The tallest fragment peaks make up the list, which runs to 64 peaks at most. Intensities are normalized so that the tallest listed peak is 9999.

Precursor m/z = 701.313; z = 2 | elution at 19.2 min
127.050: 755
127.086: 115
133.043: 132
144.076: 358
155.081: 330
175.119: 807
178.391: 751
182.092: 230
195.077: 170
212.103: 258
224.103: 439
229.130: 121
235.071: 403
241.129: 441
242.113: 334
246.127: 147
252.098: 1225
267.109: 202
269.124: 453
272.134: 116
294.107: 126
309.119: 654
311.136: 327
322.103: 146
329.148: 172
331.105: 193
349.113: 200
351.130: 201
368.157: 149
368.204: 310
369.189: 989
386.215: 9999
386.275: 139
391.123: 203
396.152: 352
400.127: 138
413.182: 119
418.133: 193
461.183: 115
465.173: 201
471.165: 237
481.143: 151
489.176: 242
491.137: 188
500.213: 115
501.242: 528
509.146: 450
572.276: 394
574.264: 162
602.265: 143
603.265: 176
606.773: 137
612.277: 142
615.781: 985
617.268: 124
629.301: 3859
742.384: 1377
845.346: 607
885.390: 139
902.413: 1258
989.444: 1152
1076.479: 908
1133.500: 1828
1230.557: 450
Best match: (+57.02)-NPGSSC(+57.02)IGADPNR [75%] or something unlisted [25%]
Assignments:
int PG-CO: 127.09
imm C(cam): 133.04
a1: 144.08
int PG: 155.08
y1: 175.12
int PN: 212.10
int PGS-H2O: 224.10
a2: 241.13
int PGS: 242.11
b2-NH3: 252.10
b2: 269.12
y2-NH3: 272.13
b3-NH3: 309.12
int PGSS: 329.15
y3-H2O: 368.20
y3-NH3: 369.19
y3: 386.22
b4-NH3: 396.15
b4: 413.18
int PGSSC(+57.02): 489.18
b5: 500.21
y4: 501.24
y5: 572.28
int PGSSC(+57.02)I: 602.27
y12-H2O++: 606.77
y6-NH3: 612.28
y12++: 615.78
y6: 629.30
y7: 742.38
y8-NH3: 885.39
y8: 902.41
y9: 989.44
y10: 1076.48
y11: 1133.50
y12: 1230.56

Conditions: The sample was obtained from Homo sapiens. The proteins were cleaved with trypsin. The instrument was Orbitrap Fusion Lumos, and the fragmentation method was HCD.